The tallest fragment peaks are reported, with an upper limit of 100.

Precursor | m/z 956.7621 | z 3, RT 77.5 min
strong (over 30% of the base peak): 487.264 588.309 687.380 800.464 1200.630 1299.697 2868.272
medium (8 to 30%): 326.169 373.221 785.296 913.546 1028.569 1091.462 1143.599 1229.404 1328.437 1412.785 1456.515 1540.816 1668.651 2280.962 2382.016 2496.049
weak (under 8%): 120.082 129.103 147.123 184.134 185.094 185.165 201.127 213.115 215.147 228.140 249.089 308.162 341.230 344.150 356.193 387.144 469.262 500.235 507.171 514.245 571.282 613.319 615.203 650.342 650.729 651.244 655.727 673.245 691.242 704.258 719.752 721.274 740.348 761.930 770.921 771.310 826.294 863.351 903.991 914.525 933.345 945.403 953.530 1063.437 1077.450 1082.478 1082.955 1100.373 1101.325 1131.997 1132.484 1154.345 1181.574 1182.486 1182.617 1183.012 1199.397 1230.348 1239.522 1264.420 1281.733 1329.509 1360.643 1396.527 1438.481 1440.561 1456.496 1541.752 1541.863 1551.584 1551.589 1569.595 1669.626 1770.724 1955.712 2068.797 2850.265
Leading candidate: M[+15.9949]TEEC[+305.0682]GEQVQIVGDDLLVTNPTR (prob. 0.85); or something else (prob. 0.15)
Modifications: oxidation on M1 and glutathionylation on C5
Calculated monoisotopic mass: 2867.2623 Da
Precursor mass error: +0.7 ppm
Matched intensity: 74%
Cleavages seen: 15 of 22
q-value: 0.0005
Precursor neutral mass: 2867.264 Da
Stretches of unproven order: M1-T2, C5-E7, Q8-V9, P21-R23
Matched peaks: 2868.27 = parent, 1200.63 = y(11), 1299.70 = y(12), 687.38 = y(6), 588.31 = y(5), 800.46 = y(7), 487.26 = y(4), 373.22 = y(3), 1143.60 = y(10), 913.55 = y(8), 2280.96 = b(18), 1412.79 = y(13), 2382.02 = b(19), 1028.57 = y(9), 1328.44 = b(9), 1668.65 = b(12), 2496.05 = b(20), 1540.82 = y(14), 1955.71 = b(15), 507.17 = b(4), 1456.50 = b(10), 1551.58 = b(11)-H2O, 2068.80 = b(16), 1569.60 = b(11), 1101.33 = b(7), 650.34 = y(12)^2, 249.09 = b(2), 770.92 = y(14)^2, 1181.57 = y(19)^2, 1182.62 = y(11)-H2O, 571.28 = y(5)-NH3, 356.19 = y(3)-NH3, 1438.48 = b(10)-H2O, 185.09 = b(2)-CH4SO

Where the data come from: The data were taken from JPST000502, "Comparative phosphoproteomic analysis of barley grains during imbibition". Sample conditions: organism: Hordeum vulgare; strain: Golden Promise; material: embryo; extract: phosphopeptide enrichment (HAMMOC, titania). Protease used: trypsin. Mass spectrometer: TripleTOF 5600.